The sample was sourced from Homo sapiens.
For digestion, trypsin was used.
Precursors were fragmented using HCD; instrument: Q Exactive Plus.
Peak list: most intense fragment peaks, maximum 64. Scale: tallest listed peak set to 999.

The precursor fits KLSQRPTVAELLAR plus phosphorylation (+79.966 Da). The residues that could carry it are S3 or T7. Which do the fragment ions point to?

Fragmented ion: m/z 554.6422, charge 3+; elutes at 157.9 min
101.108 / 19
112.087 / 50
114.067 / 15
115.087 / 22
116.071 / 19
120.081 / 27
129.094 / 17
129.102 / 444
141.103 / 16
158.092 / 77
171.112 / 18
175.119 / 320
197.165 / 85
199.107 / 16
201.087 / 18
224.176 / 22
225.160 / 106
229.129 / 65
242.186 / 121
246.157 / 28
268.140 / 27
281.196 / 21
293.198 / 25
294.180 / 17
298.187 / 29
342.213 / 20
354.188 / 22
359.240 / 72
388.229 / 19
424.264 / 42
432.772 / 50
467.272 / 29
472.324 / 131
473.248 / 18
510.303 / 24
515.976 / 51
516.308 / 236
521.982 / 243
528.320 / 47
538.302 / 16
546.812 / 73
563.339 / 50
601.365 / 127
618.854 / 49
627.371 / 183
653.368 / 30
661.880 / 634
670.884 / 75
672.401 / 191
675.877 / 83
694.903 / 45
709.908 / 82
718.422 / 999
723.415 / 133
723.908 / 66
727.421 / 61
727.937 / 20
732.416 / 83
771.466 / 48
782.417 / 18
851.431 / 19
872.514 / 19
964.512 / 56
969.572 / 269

y10++ at 563.339, y11++ at 627.371 and y9 at 969.572: consistent with S3, not with T7. It sits on S3: KLS[Phospho]QRPTVAELLAR.

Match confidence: 0.99
Annotated peaks:
- 175.119: y1
- 246.157: y2
- 359.240: y3
- 472.324: y4
- 601.365: y5
- 672.401: y6
- 771.466: y7
- 872.514: y8
- 969.572: y9
- 563.339: y10++
- 627.371: y11++
- 242.186: b2
- 158.092: y1-NH3
- 229.129: y2-NH3
- 342.213: y3-NH3
- 618.854: y11-NH3++
- 661.880: y12-H3PO4++
- 718.422: y13-H3PO4++
- 224.176: b2-H2O
- 225.160: b2-NH3
- 298.187: b5-H3PO4++
- 546.812: b10-H3PO4++
- 101.108: a1
- 521.982: parent-H3PO4+++
- 171.112: int(VA)
- 199.107: int(PT)
- 201.087: int(AE)
- 112.087: immonium R-NH3